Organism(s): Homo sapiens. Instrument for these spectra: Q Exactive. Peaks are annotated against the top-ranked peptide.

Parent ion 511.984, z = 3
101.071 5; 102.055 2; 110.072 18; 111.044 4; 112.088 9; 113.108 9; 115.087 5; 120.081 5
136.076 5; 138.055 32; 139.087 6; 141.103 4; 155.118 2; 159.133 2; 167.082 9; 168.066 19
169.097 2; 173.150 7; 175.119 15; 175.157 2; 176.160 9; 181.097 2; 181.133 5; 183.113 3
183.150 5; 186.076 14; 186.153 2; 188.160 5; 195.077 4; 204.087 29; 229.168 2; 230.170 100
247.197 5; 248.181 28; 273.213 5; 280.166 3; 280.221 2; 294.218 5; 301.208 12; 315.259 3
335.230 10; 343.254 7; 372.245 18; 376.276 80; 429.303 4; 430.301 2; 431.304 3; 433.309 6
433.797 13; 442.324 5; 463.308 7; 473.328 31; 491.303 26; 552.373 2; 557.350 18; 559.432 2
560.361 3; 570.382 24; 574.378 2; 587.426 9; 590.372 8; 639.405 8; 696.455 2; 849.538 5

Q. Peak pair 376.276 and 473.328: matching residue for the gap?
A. The match is proline (P): gap 97.052, residue mass 97.053.

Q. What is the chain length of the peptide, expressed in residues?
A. It contains 7 residues.

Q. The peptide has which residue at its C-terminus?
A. Lysine (K).

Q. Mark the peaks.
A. 230.170: cleaved tag; 294.218: b1^2+; 376.276: y1; 433.797: b4-98^2+; 473.328: y2; 552.373: y3-18; 559.432: a1; 570.382: y3; 587.426: b1; 639.405: y4-98; 849.538: y6-98

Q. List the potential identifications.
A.
#1 [TMT6plex]-K[TMT6plex]PLS[Phospho]PPK[TMT6plex]	fairly high

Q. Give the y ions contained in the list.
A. y1, y2 and y3.

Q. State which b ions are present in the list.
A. b1.

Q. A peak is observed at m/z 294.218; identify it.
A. The annotation at m/z 294.218 is b1^2+, which stands for the first residue (K), charge 2+.